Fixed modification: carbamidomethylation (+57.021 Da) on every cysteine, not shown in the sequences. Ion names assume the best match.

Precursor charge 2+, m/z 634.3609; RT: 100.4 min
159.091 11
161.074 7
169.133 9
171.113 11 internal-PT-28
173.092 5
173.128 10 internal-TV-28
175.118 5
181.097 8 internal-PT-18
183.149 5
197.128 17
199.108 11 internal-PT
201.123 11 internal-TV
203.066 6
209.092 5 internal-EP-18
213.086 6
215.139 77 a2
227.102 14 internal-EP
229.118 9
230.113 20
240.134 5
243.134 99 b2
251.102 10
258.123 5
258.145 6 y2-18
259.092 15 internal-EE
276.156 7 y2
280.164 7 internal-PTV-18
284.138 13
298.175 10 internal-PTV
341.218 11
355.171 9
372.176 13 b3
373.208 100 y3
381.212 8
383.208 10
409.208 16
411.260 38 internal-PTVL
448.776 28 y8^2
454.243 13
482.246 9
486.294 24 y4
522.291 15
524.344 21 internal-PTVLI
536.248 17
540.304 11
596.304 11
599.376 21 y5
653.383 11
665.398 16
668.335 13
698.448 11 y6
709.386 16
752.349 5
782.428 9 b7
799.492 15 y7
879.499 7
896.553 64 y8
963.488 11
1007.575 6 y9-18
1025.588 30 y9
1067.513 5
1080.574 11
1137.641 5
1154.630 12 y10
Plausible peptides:
1. IEEPTVLIPEK (99%)
Modified residues: none
Molecular formula: C58H98N12O19
Theoretical neutral mass: 1266.7071 Da
Backbone bonds with an ion: 9 of 10
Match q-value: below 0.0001
Precursor neutral mass: 1266.707 Da
Residues whose order the peaks leave open: E10-K11

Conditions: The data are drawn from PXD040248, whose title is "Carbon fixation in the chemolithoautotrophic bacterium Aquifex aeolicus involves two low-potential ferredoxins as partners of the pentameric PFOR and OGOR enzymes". Sample: Aquifex aeolicus. Recorded for this sample: strain: VF5; material: cells; medium: SME mineral medium with thiosulfate under H2/CO2; time: late exponential phase; extract: total protein extract (5% SDS), S-Trap digestion. Enzymatic digestion was performed using trypsin. MS2 spectra: HCD, acquired on Q Exactive.